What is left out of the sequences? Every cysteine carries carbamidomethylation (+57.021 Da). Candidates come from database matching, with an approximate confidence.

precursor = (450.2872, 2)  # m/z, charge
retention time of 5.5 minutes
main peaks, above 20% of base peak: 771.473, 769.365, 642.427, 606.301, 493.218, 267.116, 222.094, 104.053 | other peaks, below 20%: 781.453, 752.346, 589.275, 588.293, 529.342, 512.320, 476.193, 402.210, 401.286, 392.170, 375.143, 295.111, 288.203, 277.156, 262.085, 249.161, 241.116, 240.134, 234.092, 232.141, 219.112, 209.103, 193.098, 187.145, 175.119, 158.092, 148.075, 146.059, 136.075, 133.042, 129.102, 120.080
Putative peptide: KELQLLR
Certainty: 0.85
Other candidates: KEIQLLR (0.10)
Modified residues: none; Elemental formula: C40H74N12O11; Monoisotopic mass: 898.5600 Da; Precursor error: -0.2 ppm; Bonds covered: 6 of 6; Observed mass: 898.560 Da
Explained peaks for the leading candidate: 158.092 (y1-NH3); 175.119 (y1); 240.134 (b2-H2O); 241.116 (b2-NH3); 288.203 (y2); 401.286 (y3); 512.320 (y4-NH3); 529.342 (y4); 642.427 (y5); 771.473 (y6)
Probable second peptide in the scan: MYITCGR (2+), giving 232.141 (y2); 295.111 (b2); 392.170 (y3); 493.218 (y4); 606.301 (y5); 769.365 (y6)

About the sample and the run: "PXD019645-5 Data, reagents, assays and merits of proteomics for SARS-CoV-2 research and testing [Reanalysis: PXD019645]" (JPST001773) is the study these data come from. Digestion: trypsin. Instrument used: Orbitrap Fusion Lumos.